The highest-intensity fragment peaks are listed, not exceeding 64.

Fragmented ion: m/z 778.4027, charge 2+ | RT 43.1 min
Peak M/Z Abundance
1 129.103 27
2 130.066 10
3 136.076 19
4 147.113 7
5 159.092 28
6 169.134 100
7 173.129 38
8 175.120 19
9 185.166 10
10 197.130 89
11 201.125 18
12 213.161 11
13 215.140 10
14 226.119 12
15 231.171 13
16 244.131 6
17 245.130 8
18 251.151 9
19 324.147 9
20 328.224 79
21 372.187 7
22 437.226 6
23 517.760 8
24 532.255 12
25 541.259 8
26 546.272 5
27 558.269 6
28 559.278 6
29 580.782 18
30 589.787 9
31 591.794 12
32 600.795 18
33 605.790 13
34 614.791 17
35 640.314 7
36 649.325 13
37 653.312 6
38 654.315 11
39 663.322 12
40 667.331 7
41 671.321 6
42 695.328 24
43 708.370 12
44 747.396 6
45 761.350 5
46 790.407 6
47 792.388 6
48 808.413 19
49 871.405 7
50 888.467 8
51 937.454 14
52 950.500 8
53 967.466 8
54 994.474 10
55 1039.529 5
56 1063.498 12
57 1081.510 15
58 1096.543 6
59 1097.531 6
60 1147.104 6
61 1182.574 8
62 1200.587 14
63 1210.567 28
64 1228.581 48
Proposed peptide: DKQWHLEGSFPVL (confidence 0.99)
PTMs: none | Formula: C73H106N18O20 | Mass error: +5.0 ppm | Share of listed intensity explained: 43% | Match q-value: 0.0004 | Protein's organism: Homo sapiens | Order not fixed by the main ion series: D1-K2, V12-L13
What each peak is:
y3	328.22
b10	1228.58
imm. W	159.09
b10-H2O	1210.57
b5	695.33
b6	808.41
b10++	614.79
b9	1081.51
a10	1200.59
b7	937.45
y2	231.17
b10-H2O++	605.79
b9-H2O	1063.50
b9-H2O++	532.26
b11++	663.32
b2-H2O	226.12
y2-H2O	213.16
b11-H2O++	654.32
b8	994.47
b9++	541.26
a5	667.33
b3	372.19
b2	244.13
b4	558.27
b6-H2O	790.41

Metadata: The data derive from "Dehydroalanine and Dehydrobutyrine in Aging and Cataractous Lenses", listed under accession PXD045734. The biological material was derived from Homo sapiens. Digestion protease: trypsin. Acquisition details: instrument Q Exactive, fragmentation HCD.